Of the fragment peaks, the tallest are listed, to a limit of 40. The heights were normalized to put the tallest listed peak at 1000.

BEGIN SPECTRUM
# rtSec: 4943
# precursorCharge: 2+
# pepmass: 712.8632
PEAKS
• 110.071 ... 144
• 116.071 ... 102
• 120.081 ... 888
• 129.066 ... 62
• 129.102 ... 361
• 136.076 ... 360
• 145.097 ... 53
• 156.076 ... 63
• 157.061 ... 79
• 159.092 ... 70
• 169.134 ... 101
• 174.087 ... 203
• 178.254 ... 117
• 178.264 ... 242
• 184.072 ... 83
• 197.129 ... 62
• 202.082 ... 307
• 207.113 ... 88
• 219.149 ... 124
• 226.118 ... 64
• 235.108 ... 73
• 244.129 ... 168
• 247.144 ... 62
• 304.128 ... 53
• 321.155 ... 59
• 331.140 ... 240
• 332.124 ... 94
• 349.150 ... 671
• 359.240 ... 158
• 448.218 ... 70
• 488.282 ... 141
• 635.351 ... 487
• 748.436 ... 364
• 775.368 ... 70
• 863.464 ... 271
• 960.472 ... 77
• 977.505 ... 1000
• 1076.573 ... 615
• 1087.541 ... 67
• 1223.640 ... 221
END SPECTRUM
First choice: NSFVNDIFERIA (99%)
Formula: C64H97N17O20; Monoisotopic mass: 1423.7096 Da; Matched intensity: 74%; Observed mass: 1423.712 Da
Peak assignments: 977.51 [y8] | 120.08 [Imm-F] | 349.15 [b3] | 1076.57 [y9] | 635.35 [y5] | 748.44 [y6] | 202.08 [b2] | 863.46 [y7] | 331.14 [b3-H2O] | 1223.64 [y10] | 174.09 [a2] | 359.24 [y3] | 488.28 [y4] | 219.15 [int FV-CO] | 332.12 [b3-NH3] | 207.11 [int SF-CO] | 184.07 [b2-H2O] | 960.47 [y8-NH3] | 235.11 [int SF] | 448.22 [b4] | 247.14 [int FV] | 321.16 [a3]

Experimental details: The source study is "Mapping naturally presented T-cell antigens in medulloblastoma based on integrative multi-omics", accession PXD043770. Organism of origin: Homo sapiens. These peptides were analyzed without prior protease digestion. Fragment spectra were generated by HCD and measured on Orbitrap Fusion Lumos.